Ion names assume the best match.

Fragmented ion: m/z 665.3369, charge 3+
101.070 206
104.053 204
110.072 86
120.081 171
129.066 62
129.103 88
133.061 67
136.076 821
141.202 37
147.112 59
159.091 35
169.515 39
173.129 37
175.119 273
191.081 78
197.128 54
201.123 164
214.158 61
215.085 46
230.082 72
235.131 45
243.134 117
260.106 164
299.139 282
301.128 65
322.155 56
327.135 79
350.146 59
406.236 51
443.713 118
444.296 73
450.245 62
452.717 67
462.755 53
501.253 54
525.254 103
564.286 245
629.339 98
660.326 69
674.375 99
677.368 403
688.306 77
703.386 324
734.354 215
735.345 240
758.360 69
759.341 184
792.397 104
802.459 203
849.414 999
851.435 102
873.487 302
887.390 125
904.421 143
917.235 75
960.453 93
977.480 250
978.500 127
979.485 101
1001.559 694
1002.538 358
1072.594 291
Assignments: 101.070 -> a1 | 110.072 -> imm H | 120.081 -> imm F | 136.076 -> imm Y | 175.119 -> y1 | 214.158 -> a2 | 301.128 -> internal-YH | 443.713 -> b7-18^2+ | 450.245 -> y3 | 452.717 -> b7^2+ | 525.254 -> b4-17 | 564.286 -> y4 | 677.368 -> y5 | 688.306 -> b5-17 | 758.360 -> b6-18 | 759.341 -> b6-17 | 792.397 -> y6 | 849.414 -> y7 | 887.390 -> b7-17 | 904.421 -> b7 | 960.453 -> y8-17 | 977.480 -> y8
Candidates, best first:
1) QIYHYAQLQGDLNFQR	high
Chemical formula: C90H132N26O26; Calculated mass: 1992.9806 Da; Precursor error: +4.1 ppm; Matched intensity: 47%; Bond coverage: 8 of 15; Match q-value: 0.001; Neutral mass: 1992.989 Da

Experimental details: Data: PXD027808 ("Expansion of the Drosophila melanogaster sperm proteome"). This sample is of Drosophila melanogaster origin. Sample conditions: strain: w1118; material: sperm from seminal vesicles; time: 7 days old; medium: cornmeal medium. The proteins were cleaved with trypsin. Acquisition instrument: Q Exactive.